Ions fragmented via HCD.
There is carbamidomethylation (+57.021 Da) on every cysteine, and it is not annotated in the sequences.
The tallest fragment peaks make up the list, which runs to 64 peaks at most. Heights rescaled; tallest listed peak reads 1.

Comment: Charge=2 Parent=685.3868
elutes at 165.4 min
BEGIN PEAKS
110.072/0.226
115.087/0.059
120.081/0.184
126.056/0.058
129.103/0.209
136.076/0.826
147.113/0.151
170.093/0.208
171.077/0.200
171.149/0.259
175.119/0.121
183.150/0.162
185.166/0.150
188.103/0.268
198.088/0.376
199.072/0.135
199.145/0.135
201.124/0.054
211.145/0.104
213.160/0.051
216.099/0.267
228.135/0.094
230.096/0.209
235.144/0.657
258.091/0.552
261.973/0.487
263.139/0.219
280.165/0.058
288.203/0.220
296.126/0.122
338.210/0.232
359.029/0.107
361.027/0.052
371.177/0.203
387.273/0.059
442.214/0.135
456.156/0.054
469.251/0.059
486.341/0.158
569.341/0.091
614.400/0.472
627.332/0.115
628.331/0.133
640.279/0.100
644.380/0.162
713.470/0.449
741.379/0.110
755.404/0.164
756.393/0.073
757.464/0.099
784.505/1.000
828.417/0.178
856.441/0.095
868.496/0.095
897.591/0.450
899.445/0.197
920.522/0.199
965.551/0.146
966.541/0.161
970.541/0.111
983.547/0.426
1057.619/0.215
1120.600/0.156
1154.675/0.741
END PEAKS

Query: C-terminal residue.
Leucine or isoleucine [L/I].

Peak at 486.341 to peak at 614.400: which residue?
The observed gap, 128.059, agrees with the residue mass of glutamine (Q), 128.059.

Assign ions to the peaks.
  188.103 a2
  198.088 b2-18
  199.072 b2-17
  216.099 b2
  288.203 y2
  296.126 b3-17
  371.177 int PCI
  387.273 y3
  442.214 int PCIA
  456.156 b4-17
  486.341 y4
  614.400 y5
  640.279 b6-17
  713.470 y6
  784.505 y7
  897.591 y8
  1057.619 y9
  1154.675 y10

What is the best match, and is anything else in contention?
QSPCIAVQVVRI, probability 0.99

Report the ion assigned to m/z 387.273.
The peak at m/z 387.273 is assigned to y3, which represents the last 3 residues (VRI), charge 1+.